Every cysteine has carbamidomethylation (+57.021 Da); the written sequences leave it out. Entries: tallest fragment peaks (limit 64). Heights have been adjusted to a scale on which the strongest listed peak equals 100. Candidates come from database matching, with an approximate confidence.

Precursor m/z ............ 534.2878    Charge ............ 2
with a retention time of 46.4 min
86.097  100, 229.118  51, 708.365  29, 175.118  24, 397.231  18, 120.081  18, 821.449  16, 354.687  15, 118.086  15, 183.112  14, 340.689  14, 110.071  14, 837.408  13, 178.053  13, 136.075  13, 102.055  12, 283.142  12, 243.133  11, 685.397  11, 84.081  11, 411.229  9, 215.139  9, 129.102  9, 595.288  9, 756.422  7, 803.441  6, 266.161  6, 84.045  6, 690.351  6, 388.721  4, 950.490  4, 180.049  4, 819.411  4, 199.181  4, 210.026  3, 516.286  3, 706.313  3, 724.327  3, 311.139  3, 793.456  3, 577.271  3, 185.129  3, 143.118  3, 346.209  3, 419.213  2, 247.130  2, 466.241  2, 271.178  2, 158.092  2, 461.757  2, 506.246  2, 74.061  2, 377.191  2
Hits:
1) HKEAELLEV (probable, 90%)
Chemical formula: C47H78N12O16 | Calculated mass: 1066.5659 Da | Explained intensity: 61% | Backbone bonds with an ion: 6 of 8 | Measured neutral mass: 1066.561 Da
Assigned peaks:
m/z 84.05: E-H2O immonium
m/z 84.08: K-NH3 immonium
m/z 86.10: L/I immonium
m/z 102.06: E immonium
m/z 110.07: H immonium
m/z 118.09: y1
m/z 215.14: EL-CO internal
m/z 229.12: y2-H2O
m/z 243.13: EL internal
m/z 247.13: y2
m/z 266.16: b2
m/z 354.69: b6++
m/z 377.19: b3-H2O
m/z 411.23: b7++
m/z 466.24: b4
m/z 577.27: b5-H2O
m/z 595.29: b5
m/z 690.35: b6-H2O
m/z 708.37: b6
m/z 793.46: a7
m/z 803.44: b7-H2O
m/z 821.45: b7
m/z 950.49: b8

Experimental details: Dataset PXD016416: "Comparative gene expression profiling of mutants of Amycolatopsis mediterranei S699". Source species: Amycolatopsis mediterranei S699. The enzyme used for digestion was trypsin. Source instrument: Q Exactive.